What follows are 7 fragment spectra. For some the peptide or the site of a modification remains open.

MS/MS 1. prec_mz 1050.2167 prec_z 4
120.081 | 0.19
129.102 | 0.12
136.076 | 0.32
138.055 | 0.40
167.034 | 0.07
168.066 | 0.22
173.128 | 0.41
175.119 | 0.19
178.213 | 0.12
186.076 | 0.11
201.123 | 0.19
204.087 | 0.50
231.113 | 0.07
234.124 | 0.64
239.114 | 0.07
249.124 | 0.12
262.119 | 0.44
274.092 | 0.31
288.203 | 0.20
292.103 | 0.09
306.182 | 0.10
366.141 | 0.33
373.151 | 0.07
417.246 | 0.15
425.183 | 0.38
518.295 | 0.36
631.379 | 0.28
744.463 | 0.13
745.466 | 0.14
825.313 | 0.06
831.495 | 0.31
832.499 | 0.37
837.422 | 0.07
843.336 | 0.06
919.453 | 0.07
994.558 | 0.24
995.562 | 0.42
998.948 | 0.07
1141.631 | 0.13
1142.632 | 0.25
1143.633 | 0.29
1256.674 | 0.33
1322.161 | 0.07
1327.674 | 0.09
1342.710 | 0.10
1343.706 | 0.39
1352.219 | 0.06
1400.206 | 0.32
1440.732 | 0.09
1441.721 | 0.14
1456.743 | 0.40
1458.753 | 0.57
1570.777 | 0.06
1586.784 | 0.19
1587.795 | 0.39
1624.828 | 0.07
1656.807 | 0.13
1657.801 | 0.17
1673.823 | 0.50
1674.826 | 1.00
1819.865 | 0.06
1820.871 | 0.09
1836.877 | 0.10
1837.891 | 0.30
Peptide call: none found

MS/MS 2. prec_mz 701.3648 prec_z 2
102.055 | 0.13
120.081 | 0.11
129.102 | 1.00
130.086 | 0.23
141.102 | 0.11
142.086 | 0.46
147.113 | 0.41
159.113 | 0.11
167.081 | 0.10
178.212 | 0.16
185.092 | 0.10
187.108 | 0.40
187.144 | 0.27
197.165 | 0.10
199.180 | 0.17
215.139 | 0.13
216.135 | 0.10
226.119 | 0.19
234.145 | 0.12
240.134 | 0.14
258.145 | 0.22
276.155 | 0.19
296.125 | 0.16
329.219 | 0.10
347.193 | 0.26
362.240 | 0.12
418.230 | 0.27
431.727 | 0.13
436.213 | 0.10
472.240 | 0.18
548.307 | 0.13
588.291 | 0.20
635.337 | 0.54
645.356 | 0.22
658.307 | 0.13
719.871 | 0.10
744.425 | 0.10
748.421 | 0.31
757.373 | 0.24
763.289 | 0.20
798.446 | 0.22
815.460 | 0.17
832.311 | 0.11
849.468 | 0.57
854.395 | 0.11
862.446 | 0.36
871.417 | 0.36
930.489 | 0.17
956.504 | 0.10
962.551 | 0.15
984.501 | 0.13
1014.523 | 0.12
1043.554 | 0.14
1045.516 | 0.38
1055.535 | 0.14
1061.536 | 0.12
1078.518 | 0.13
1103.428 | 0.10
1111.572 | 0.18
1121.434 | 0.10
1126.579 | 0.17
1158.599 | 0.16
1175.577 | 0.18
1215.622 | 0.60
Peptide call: no confident match

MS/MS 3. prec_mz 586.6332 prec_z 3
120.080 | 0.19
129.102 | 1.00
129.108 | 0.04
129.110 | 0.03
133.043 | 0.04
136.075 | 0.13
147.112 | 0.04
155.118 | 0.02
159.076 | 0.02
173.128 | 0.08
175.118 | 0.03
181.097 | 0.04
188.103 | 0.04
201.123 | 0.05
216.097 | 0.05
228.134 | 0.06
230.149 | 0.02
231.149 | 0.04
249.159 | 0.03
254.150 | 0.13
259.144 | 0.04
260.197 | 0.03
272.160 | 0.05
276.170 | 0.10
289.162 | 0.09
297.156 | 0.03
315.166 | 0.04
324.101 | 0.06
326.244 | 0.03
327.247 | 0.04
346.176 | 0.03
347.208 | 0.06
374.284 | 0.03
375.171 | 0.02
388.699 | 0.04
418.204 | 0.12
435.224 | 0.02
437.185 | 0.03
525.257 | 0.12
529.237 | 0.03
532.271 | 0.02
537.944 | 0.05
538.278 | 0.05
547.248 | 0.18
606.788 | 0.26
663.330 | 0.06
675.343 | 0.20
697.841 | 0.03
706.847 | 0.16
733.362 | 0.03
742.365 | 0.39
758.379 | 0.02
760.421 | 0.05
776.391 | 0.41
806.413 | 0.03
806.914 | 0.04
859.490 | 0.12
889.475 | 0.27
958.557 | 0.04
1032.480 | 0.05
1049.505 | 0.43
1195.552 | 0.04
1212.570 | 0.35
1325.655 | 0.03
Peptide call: none found

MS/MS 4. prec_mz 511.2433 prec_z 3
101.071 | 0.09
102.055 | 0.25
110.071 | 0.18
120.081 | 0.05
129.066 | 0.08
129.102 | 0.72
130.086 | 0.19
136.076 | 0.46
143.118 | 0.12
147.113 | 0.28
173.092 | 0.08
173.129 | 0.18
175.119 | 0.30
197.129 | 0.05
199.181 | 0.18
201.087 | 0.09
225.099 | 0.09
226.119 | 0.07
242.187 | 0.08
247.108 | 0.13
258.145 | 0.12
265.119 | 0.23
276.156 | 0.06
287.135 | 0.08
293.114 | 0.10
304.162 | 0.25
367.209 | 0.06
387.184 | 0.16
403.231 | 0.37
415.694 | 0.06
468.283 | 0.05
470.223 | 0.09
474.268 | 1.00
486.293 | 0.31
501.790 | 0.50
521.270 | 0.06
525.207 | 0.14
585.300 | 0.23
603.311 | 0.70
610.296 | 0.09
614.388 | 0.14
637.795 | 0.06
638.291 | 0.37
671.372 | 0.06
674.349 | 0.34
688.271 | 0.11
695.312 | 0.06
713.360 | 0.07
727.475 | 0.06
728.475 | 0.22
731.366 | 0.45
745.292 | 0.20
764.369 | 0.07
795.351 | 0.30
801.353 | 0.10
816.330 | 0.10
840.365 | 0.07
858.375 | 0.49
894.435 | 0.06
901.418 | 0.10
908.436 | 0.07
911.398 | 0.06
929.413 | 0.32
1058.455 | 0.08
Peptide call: no confident match

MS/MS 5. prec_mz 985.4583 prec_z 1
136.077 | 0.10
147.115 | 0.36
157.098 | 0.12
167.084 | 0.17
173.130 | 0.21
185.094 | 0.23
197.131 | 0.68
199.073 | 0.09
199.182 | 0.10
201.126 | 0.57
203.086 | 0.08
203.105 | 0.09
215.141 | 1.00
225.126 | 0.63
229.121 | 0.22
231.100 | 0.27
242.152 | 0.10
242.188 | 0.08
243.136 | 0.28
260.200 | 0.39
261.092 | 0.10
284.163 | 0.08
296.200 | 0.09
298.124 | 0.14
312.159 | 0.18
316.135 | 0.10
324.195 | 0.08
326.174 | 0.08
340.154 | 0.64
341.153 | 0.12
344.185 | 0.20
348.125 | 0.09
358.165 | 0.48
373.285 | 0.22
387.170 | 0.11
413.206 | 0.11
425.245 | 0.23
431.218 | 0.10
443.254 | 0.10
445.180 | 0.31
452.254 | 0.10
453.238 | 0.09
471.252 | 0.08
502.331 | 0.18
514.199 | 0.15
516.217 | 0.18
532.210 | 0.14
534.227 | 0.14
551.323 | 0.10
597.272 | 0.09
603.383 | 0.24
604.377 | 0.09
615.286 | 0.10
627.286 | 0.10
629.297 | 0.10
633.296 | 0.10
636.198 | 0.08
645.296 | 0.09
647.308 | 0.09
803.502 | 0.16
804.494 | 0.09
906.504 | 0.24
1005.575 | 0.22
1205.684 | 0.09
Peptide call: unidentified

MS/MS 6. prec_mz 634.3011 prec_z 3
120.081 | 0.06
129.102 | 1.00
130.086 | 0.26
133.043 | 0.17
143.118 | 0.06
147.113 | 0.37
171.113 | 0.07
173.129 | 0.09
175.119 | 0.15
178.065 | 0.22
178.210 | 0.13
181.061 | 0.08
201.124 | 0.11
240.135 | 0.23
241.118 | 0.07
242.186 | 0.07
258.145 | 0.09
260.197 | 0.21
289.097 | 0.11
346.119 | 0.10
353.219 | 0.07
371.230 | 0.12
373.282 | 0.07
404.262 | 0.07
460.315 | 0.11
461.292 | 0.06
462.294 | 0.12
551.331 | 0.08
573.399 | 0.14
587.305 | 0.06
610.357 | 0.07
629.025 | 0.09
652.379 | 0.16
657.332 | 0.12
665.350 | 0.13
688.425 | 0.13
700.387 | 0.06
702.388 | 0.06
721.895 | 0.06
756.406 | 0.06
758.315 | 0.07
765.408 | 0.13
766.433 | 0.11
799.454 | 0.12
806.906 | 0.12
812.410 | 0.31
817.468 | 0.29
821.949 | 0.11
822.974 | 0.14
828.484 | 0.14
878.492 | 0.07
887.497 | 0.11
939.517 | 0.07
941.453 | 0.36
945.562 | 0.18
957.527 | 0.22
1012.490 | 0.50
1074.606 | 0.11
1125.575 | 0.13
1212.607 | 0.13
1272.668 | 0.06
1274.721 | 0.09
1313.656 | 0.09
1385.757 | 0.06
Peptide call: no reliable match

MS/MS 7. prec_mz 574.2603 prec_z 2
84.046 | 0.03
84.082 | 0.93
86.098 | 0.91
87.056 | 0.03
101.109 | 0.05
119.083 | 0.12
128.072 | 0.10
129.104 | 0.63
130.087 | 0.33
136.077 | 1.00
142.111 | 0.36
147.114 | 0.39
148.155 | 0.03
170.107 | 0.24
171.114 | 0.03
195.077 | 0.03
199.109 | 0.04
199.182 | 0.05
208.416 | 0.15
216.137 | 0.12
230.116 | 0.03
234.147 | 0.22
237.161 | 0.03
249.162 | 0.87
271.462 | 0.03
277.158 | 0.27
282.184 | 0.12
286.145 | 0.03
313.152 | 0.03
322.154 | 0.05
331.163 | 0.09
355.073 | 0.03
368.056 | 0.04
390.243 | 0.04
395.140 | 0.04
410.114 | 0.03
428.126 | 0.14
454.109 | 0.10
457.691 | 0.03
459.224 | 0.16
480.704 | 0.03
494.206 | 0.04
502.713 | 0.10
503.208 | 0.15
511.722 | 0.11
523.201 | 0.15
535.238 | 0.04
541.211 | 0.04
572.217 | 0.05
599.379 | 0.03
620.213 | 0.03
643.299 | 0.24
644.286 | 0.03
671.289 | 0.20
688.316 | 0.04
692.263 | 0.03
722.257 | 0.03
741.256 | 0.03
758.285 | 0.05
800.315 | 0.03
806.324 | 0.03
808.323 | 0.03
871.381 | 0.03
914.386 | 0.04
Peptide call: not identified

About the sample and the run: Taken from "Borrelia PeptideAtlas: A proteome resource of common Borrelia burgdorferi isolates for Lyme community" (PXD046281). The biological material was derived from Borreliella burgdorferi.